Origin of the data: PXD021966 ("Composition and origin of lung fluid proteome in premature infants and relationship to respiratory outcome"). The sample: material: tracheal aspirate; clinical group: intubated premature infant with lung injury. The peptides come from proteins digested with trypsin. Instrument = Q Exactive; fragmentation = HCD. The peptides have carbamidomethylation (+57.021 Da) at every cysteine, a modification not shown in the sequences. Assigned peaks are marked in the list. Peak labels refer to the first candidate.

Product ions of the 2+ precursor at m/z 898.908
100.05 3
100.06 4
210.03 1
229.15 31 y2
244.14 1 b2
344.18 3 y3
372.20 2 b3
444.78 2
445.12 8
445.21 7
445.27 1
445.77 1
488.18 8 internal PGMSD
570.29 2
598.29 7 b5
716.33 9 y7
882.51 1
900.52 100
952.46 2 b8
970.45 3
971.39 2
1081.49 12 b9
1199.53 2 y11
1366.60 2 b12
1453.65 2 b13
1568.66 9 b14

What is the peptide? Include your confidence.
1) SRQPEPEQEPGMSDPL | 99%

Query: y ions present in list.
y2, y3, y7 and y11.

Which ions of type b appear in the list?
b2, b3, b5, b8, b9, b12, b13 and b14.

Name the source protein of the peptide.
Pulmonary surfactant-associated protein B (SFTPB, P07988), residues 145 to 160.

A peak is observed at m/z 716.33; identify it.
m/z 716.33 is assigned as y7, that is, the last 7 residues (PGMSDPL), charge 1+.